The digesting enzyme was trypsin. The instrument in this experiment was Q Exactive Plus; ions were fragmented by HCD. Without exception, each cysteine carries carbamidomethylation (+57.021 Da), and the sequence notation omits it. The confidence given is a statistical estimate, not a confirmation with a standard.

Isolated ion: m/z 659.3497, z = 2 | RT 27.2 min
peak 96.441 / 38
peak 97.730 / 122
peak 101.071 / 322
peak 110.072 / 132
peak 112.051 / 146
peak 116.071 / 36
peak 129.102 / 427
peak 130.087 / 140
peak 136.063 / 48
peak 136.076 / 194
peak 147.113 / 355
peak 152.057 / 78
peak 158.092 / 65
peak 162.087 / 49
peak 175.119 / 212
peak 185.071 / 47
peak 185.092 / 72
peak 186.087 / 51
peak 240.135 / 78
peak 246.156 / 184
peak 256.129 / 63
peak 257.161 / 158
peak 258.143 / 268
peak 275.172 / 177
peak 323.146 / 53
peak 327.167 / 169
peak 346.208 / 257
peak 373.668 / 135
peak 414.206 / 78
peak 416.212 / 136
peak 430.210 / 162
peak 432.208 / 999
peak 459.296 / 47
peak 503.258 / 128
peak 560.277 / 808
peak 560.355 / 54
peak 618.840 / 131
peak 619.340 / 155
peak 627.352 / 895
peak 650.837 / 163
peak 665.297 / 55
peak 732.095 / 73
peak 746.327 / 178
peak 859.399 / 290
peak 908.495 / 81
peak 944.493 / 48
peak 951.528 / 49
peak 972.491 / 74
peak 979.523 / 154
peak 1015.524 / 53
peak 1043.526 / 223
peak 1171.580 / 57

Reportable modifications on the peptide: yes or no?
Yes, namely oxidation on M4.

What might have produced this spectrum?
RQEM(+15.99)ANILAQK
Reliability: high, 99%

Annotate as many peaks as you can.
627.352 precursor-CH4SO++; 129.102 y1-H2O; 147.113 y1; 101.071 imm Q; 859.399 b7; 258.143 y2-NH3; 346.208 y3; 1043.526 b9; 746.327 b6; 275.172 y2; 650.837 precursor-NH3++; 430.210 b7++; 257.161 y2-H2O; 130.087 y1-NH3; 373.668 b6++; 908.495 b8-CH4SO; 414.206 b3; 972.491 b8; 1171.580 b10; 1015.524 y9-H2O; 944.493 a8; 459.296 y4

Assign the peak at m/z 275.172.
Ion: y2. m/z: 275.172. Corresponds to the last 2 residues (QK), charge 1+.

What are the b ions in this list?
b3, b6, b7, b8, b9 and b10.